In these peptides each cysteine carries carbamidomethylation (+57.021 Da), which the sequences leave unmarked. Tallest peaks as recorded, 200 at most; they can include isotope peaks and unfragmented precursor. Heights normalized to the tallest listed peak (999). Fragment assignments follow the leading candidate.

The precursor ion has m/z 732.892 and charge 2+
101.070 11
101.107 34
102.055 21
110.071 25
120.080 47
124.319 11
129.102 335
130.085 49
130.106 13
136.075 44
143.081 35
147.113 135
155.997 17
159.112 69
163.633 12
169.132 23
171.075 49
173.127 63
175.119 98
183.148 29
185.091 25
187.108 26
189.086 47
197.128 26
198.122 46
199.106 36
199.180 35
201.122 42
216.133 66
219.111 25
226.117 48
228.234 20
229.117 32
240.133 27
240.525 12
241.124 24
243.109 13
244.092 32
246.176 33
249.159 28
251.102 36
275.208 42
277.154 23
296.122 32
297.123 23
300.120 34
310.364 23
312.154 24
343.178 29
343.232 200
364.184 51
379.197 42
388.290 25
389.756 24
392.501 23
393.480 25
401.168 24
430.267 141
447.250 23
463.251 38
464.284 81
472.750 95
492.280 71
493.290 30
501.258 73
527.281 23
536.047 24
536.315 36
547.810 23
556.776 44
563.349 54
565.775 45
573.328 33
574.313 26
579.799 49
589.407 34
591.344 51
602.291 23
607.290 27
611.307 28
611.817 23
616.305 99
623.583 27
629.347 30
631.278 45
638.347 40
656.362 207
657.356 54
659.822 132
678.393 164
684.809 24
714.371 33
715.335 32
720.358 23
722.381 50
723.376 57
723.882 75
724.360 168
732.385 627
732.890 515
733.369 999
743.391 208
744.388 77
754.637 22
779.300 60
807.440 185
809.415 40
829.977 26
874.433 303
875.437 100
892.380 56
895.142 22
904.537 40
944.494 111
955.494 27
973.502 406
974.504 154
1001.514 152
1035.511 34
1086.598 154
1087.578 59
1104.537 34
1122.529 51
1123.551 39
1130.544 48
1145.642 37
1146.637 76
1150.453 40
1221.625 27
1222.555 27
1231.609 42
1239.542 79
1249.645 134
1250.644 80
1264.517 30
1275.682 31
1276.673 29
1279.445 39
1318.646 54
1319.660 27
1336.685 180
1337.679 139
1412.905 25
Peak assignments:
147.113,y1+ +K
246.176,y2+ +V
343.232,y3+ +P
430.267,y4+ +S
656.362,y6+ +PE
743.391,y7+ +S
874.433,y8+ +M
973.502,y9+ +V
1086.598,y10+ +I
1249.645,y11+ +Y
1336.685,y12+ +S
216.133,b2+ +KS
379.197,b3+ +Y
492.280,b4+ +I
591.344,b5+ +V
722.381,b6+ +M
809.415,b7+ +S
1035.511,b9+ +PE
1122.529,b10+ +S
1318.646,b12+ +PV
129.102,y1-H2O+
130.085,y1-NH3+
638.347,y6-H2O+
955.494,y9-H2O+
198.122,b2-H2O+
199.106,b2-NH3+
573.328,b5-H2O+
574.313,b5-NH3+
1104.537,b10-H2O+
101.107,a1+
464.284,a4+
563.349,a5+
723.882,parent-H2O++
732.890,parent++
169.132,int. PV-CO
185.091,int. SP
197.128,int. PV
249.159,int. YI-CO
251.102,int. SY
277.154,int. YI
364.184,int. SYI
401.168,int. SPES
463.251,int. SYIV
102.055,imm E
136.075,imm Y
130.106,y1-H2O+ iso1
744.388,y7+ iso1
875.437,y8+ iso1
974.504,y9+ iso1
1250.644,y11+ iso1
1319.660,b12+ iso1
1337.679,y12+ iso1
Putative peptide: KSYIVMSPESPVK, almost certain
Mods: none
Formula: C66H109N15O20S
Calculated monoisotopic mass: 1463.7694 Da
Share of listed intensity explained: 47%
Backbone bonds with an ion: 11 of 12
Measured neutral mass: 1463.769 Da
Order not shown by the fragments: P8-E9
Probable co-eluting peptide: FSTEGHEAAFTIR (2+, m/z 733.36): y1+ 175.119, y4+ 536.315, y6+ 678.393, y8+ 944.494, y9+ 1001.514, y11+ 1231.609

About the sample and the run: Experimental condition: run type: standard. Fragmented by HCD. The sample consists of synthetic peptides.